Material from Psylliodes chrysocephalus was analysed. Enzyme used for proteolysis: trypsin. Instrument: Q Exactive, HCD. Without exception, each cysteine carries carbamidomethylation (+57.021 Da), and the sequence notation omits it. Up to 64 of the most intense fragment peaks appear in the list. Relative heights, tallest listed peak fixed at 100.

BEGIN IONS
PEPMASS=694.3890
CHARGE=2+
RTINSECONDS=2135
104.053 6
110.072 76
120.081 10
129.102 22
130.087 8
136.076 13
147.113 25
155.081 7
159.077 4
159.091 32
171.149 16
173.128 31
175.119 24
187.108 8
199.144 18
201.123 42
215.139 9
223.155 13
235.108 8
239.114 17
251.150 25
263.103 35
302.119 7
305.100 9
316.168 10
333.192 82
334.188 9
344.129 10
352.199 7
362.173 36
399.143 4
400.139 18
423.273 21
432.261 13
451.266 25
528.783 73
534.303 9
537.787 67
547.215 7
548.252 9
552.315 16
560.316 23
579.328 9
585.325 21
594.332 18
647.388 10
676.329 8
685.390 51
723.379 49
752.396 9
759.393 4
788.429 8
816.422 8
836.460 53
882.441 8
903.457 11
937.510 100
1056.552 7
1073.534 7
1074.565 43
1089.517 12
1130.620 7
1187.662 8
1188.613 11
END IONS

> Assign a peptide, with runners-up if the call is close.
SLLHTLYGQSLR [99%]

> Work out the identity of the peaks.
- y1 +R, 175.119
- y5, 560.316
- y6 +Y, 723.379
- y7 +L, 836.460
- y8 +T, 937.510
- y9 +H, 1074.565
- y9²⁺, 537.787
- y10 +L, 1187.662
- y10²⁺, 594.332
- b2 +SL, 201.123
- b4 +LH, 451.266
- b5 +T, 552.315
- y9-H2O, 1056.552
- y9-H2O²⁺, 528.783
- y10-H2O²⁺, 585.325
- b5-H2O, 534.303
- b6-H2O, 647.388
- a2, 173.128
- a4, 423.273
- prec-H2O²⁺, 685.390
- internal TL, 215.139
- internal LH-CO, 223.155
- internal HT, 239.114
- internal LH, 251.150
- internal LHT-H2O, 334.188
- internal LHT, 352.199
- imm. H, 110.072
- imm. Y, 136.076

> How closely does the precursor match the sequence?
Calculated m/z 694.3883 implies an error of +1.1 ppm.

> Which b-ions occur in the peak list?
b2, b4 and b5.

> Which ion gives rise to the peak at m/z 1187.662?
For m/z 1187.662, the assignment is y10: the last 10 residues (LHTLYGQSLR), charge 1+.